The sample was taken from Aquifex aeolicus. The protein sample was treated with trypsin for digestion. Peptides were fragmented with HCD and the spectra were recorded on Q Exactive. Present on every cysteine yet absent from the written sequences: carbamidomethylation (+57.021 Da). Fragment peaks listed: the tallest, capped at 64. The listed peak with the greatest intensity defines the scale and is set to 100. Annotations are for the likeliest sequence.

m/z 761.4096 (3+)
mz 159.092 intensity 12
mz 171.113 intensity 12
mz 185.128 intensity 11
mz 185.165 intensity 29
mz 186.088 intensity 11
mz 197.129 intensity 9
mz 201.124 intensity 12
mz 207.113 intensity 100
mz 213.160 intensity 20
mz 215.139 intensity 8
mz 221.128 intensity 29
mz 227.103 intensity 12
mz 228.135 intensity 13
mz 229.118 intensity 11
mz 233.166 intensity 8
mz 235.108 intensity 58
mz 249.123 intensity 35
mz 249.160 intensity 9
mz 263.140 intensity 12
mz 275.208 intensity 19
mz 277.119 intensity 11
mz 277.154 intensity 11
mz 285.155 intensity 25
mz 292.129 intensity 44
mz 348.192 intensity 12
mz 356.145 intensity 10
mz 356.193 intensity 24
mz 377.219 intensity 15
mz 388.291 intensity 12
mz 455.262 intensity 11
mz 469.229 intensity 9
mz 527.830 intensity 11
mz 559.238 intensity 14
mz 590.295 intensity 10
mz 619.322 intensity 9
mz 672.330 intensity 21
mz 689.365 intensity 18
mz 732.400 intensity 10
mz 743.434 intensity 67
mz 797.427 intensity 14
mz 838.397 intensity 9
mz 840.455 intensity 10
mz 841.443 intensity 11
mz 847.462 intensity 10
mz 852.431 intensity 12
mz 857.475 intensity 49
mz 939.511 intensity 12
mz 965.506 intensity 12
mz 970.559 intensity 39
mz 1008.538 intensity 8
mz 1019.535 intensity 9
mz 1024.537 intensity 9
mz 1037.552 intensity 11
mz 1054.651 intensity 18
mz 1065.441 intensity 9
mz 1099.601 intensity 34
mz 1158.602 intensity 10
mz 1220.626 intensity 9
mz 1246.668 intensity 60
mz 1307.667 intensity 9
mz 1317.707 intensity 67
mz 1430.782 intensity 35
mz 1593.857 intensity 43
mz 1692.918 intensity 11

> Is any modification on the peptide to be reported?
No, none to report.

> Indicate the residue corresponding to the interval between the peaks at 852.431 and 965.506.
The step is 113.075; leucine or isoleucine (L/I) has residue mass 113.084 and matches it.

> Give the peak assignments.
  171.113 int. GL
  185.128 int. LA
  186.088 int. NA
  207.113 a2
  227.103 int. PE
  228.135 int. LN
  235.108 b2
  249.123 int. FE-CO
  249.160 int. YL-CO
  263.140 int. VY
  275.208 y2
  277.119 int. FE
  277.154 int. YL
  285.155 int. GLN
  292.129 b3
  348.192 int. YLA
  356.145 int. PEE
  356.193 int. AGLN
  388.291 y3
  469.229 int. PEEL
  590.295 b6
  672.330 b7-NH3
  689.365 b7
  743.434 y6
  797.427 y13^2
  840.455 y7-NH3
  852.431 b8
  857.475 y7
  939.511 y16^2
  965.506 b9
  970.559 y8
  1019.535 b10-NH3
  1099.601 y9
  1246.668 y10
  1317.707 y11
  1430.782 y12
  1593.857 y13
  1692.918 y14

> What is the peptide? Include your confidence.
YAGLNAVYLAFEINPEELKK, probability 0.99

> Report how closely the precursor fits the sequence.
The theoretical m/z is 761.4071, which gives an error of +3.3 ppm.

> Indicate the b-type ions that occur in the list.
b2, b3, b6, b7, b8 and b9.

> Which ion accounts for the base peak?
The ion a2 accounts for m/z 207.113: the first 2 residues (YA), charge 1+, minus CO.

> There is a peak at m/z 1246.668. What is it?
The signal at m/z 1246.668 is annotated y10: the last 10 residues (FEINPEELKK), charge 1+.